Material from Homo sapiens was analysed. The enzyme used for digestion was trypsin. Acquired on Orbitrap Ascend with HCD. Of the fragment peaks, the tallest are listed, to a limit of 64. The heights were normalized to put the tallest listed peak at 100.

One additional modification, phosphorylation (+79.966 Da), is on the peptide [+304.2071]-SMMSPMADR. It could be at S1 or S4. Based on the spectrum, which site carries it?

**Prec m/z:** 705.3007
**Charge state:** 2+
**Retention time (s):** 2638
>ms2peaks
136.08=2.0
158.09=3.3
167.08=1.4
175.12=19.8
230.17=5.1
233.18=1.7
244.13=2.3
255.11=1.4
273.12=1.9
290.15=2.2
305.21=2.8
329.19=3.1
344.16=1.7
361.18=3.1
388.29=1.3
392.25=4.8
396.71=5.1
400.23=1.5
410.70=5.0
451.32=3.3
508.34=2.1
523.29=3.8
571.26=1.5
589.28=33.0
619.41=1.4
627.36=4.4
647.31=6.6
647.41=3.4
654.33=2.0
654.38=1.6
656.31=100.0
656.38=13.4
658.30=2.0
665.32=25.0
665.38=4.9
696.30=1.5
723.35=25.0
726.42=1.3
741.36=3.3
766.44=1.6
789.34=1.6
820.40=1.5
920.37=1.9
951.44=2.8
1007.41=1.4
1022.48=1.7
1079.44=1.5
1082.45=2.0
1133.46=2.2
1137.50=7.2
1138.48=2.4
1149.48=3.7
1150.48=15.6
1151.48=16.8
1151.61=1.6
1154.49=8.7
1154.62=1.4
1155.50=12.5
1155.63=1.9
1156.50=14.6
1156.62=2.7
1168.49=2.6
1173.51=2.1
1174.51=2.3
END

Modification at S4 explains b(1) at 392.25, b(2) at 523.29 and b(3) at 654.33; modification at S1 does not. Result: site S4, [+304.2071]-SMMS[+79.9663]PMADR.

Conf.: confident, 99%
Ions assigned: {"p-H3PO4²⁺": 656.31, "y(5)": 589.28, "b(4)-H3PO4": 723.35, "y(1)": 175.12, "b(8)-H3PO4": 1137.50, "b(1)": 392.25, "b(2)": 523.29, "y(1)-NH3": 158.09, "y(3)": 361.18, "b(6)-H3PO4": 951.44, "whole tag": 305.21, "y(2)": 290.15, "b(3)": 654.33, "y(6)-H3PO4": 658.30, "y(8)-H3PO4": 920.37, "y(2)-NH3": 273.12, "y(3)-NH3": 344.16, "b(7)-H3PO4": 1022.48, "y(7)-H3PO4": 789.34, "b(5)-H3PO4": 820.40, "y(5)-H2O": 571.26, "p-H2O²⁺": 696.30}